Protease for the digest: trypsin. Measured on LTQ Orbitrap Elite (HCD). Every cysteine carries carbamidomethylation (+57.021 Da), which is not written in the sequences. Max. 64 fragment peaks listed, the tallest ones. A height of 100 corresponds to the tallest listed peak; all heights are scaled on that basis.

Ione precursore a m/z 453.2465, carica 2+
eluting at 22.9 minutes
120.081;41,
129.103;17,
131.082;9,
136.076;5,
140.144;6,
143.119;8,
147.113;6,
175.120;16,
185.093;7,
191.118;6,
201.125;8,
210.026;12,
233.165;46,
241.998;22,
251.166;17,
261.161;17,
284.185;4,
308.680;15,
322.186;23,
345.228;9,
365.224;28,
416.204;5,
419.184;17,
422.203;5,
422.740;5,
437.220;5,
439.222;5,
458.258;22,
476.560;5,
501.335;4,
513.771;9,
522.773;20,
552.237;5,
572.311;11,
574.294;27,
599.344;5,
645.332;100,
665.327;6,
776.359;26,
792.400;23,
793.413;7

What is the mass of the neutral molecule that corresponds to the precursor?
With 1.00728 as the proton mass, (m/z − 1.00728) × 2 = 904.478 Da.

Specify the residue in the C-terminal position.
It is arginine (R).

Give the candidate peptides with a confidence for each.
IFAGGDAVR
Certainty: almost certain, 98%
Alternative assignments: none found

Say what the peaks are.
y(7) at 645.332; a(2) at 233.165; F immonium at 120.081; y(6) at 574.294; y(8) at 792.400; b(2) at 261.161; y(1) at 175.120; y(3) at 345.228

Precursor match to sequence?
The mass error is +2.0 ppm, as the calculated m/z is 453.2456.